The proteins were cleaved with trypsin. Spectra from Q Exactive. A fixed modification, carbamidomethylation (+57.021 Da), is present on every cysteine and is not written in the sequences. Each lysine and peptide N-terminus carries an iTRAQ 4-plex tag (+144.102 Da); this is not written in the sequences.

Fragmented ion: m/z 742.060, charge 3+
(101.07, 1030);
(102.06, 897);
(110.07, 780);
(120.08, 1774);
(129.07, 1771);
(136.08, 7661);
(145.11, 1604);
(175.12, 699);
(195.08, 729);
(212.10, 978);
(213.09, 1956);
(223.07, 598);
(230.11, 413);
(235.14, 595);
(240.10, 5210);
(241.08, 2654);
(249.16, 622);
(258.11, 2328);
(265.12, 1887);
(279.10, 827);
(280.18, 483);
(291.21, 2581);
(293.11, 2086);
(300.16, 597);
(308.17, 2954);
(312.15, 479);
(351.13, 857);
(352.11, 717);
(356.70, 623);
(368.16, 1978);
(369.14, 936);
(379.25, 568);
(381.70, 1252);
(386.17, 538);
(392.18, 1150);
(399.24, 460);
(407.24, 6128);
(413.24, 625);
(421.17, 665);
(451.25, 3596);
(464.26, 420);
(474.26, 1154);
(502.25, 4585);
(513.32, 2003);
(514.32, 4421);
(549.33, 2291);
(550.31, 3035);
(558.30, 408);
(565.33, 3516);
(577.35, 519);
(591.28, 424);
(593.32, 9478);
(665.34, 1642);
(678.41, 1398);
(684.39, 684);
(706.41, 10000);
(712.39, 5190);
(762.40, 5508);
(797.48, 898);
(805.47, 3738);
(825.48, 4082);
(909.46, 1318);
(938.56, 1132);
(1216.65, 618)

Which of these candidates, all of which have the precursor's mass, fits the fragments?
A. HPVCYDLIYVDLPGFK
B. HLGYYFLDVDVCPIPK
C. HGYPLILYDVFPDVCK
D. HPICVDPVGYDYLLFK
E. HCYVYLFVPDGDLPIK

Select C (HGYPLILYDVFPDVCK).

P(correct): 99%
Ions assigned: immonium Y at 136.08 | y5 at 762.40 | b5 at 712.39 | b3 at 502.25 | b6 at 825.48 | y2 at 451.25 | y3 at 550.31 | y1 at 291.21 | immonium F at 120.08 | y4 at 665.34 | cleaved tag at 145.11 | y6 at 909.46 | y5++ at 381.70 | a3 at 474.26 | int. LYD at 392.18 | b7 at 938.56 | a6 at 797.48 | immonium H at 110.07 | a5 at 684.39 | b6++ at 413.24 | b5++ at 356.70 | b9 at 1216.65 | b4++ at 300.16 | int. PDV at 312.15